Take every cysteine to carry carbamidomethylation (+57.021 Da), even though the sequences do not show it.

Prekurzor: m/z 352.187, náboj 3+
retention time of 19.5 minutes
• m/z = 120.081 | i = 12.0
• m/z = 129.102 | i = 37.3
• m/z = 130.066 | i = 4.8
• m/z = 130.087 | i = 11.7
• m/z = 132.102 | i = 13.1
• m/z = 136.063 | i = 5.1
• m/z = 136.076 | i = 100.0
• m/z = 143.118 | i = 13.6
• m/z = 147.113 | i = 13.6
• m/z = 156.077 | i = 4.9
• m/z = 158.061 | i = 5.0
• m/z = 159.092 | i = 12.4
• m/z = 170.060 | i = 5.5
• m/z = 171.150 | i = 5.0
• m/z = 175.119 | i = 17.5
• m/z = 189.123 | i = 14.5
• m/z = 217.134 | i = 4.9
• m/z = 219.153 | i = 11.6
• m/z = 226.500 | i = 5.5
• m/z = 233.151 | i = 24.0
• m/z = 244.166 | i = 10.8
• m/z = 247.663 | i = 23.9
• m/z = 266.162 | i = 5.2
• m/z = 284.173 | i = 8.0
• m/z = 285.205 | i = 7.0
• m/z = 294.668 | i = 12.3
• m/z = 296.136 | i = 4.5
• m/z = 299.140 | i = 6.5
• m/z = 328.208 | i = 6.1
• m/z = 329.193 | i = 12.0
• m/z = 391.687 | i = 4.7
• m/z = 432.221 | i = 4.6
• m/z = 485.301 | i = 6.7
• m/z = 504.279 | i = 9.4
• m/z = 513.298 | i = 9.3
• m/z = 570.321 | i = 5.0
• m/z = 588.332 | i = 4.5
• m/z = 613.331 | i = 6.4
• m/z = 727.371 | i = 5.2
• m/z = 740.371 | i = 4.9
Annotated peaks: 175.119 y1+ | 740.371 y6+ | 159.092 imm W
Best candidate: WKDEHLAR [0.90]
Chemical formula: C47H71N15O13 | Calculated monoisotopic mass: 1053.5356 Da | Cleavages seen: 2 of 7 | Protein: Carboxy-cis,cis-muconate cyclase (SEUCBS140593_005108, A0ABP0BVM8) | Position in protein: 350-357 | Measured neutral mass: 1053.539 Da

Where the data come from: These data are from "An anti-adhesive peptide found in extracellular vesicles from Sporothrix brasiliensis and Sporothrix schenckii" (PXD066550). The sample derives from Sporothrix sp. Digestion of the proteins employed trypsin. Fragmentation by HCD; spectra measured on Orbitrap Exploris 480.